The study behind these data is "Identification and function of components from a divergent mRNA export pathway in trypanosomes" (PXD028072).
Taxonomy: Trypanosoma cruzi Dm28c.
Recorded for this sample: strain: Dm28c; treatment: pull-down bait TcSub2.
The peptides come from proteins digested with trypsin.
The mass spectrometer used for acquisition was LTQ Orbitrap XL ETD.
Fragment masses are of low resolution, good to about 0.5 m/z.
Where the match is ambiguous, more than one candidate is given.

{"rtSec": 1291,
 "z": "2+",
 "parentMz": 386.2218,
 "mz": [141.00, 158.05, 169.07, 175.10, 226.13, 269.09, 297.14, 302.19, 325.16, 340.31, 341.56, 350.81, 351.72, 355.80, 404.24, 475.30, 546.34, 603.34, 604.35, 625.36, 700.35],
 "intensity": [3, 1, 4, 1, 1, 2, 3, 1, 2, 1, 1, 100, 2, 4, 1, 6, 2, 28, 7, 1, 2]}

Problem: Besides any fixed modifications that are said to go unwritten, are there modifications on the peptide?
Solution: Negative.

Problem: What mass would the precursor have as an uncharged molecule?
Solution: With 1.00728 as the proton mass, (m/z − 1.00728) × 2 = 770.429 Da.

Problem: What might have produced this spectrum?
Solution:
- APGAATGVK | confident, 99%

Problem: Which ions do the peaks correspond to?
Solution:
| m/z | ion |
|---|---|
| 141.00 | a2 |
| 169.07 | b2 |
| 226.13 | b3 |
| 297.14 | b4 |
| 350.81 | y8^2 |
| 475.30 | y5 |
| 603.34 | y7 |
| 604.35 | y7 iso1 |
| 625.36 | b8 |

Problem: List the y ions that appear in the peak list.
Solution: y5, y7 and y8.

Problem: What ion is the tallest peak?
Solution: m/z 350.81 is assigned as y8^2, that is, the last 8 residues (PGAATGVK), charge 2+.

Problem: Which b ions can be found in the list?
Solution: b2, b3, b4 and b8.